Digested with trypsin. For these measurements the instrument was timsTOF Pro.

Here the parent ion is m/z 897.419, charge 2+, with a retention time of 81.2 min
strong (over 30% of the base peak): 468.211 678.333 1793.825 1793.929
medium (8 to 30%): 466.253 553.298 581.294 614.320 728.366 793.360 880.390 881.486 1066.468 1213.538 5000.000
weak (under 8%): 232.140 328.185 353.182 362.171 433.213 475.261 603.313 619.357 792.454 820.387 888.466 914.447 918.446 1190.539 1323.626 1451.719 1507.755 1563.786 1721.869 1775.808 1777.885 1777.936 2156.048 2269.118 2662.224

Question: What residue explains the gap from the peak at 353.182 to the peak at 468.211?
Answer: The residue mass of aspartate (D) is 115.027, which matches the gap of 115.029.

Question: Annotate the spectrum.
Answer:
232.140 → y2
353.182 → b3
466.253 → y4
468.211 → b4
553.298 → a5
581.294 → b5
678.333 → y6
728.366 → b6
793.360 → y7
880.390 → y8
914.447 → b7
1066.468 → y9
1213.538 → b10
1793.825 → precursor

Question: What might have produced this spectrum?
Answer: [Gln->pyro-Glu]-QIQDLFWSDPDPHGR
ID confidence: firm, 99%
Other candidates: nothing close

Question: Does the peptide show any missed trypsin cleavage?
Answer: Missed cleavages: none.

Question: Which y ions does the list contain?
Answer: y2, y4, y6, y7, y8 and y9.

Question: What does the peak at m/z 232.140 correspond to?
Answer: The peak at m/z 232.140 comes from y2, that is, the last 2 residues (GR), charge 1+.